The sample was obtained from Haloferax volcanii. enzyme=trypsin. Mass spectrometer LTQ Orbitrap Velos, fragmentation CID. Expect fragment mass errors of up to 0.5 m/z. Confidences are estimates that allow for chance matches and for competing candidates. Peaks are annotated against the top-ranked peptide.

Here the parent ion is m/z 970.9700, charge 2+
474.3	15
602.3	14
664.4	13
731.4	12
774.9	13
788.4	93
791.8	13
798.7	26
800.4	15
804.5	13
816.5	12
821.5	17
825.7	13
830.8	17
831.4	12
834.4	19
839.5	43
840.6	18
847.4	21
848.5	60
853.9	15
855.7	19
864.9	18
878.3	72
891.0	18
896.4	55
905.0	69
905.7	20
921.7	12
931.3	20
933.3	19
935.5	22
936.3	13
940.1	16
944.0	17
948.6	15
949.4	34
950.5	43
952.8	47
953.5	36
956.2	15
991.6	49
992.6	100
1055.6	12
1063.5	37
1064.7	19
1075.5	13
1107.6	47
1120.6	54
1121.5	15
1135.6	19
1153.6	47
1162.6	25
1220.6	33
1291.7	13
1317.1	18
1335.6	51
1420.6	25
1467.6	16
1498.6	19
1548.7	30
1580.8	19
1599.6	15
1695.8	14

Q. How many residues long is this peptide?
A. Residue count: 17.

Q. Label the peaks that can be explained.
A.
y4+ 474.3
y5+ +Q 602.3
y6+ +E 731.4
y7+ +G 788.4
y8+ +F 935.5
y9+ +G 992.6
y10+ +D 1107.6
y11+ +L 1220.6
y12+ +D 1335.6
y13+ +Y 1498.6
y14+ +T 1599.6
y14++ 800.4
y15++ +E 864.9
y16++ +I 921.7
b7+ 834.4
b8+ +D 949.4
b10+ +GF 1153.6
b13+ +GEQ 1467.6
b14+ +L 1580.8
b7-H2O+ 816.5
b10-H2O+ 1135.6
y8+ M+1 936.3

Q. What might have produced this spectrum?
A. VIETYDLDGFGEQLADR, probability 0.99